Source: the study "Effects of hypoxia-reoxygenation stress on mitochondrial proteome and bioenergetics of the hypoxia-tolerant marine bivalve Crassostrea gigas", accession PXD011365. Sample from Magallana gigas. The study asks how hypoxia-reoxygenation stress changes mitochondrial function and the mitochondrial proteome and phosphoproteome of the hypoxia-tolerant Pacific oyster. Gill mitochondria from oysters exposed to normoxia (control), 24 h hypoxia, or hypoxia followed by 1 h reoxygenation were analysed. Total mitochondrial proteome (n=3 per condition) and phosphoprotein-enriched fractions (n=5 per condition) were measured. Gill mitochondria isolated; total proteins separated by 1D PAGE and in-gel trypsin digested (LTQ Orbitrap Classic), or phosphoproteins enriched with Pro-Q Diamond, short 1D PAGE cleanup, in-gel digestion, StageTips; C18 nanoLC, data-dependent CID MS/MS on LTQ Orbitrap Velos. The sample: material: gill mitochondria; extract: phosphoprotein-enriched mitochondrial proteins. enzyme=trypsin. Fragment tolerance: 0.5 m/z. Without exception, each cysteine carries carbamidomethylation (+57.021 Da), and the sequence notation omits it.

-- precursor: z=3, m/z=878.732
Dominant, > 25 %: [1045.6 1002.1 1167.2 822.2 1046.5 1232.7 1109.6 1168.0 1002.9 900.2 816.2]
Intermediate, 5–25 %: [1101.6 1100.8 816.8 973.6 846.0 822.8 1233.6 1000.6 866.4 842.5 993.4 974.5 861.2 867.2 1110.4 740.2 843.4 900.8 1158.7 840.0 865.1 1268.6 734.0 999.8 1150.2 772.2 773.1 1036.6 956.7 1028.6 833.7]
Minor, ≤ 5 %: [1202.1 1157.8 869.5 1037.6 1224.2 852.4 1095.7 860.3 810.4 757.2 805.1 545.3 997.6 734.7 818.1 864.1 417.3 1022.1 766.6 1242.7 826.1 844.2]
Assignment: VAMDQSGFDTFAEEIGATQDSMKR
Conf.: strong
Runners-up: none in contention
Mods: none; Chemical formula: C110H172N30O41S2; Calculated mass: 2633.1738 Da; Share of listed intensity explained: 51%; Cleavages seen: 10 of 23; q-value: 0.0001; Observed mass: 2633.174 Da
Peak annotations: {"y_9": 993.4, "y_15++": 842.5, "y_16++": 900.2, "y_17++": 973.6, "y_18++": 1002.1, "y_19++": 1045.6, "y_20++": 1109.6, "y_20+++": 740.2, "y_21++": 1167.2, "y_22++": 1232.7, "y_22+++": 822.2, "y_23+++": 846.0, "b_5": 545.3, "y_20-H2O++ or b_21++": 1100.8}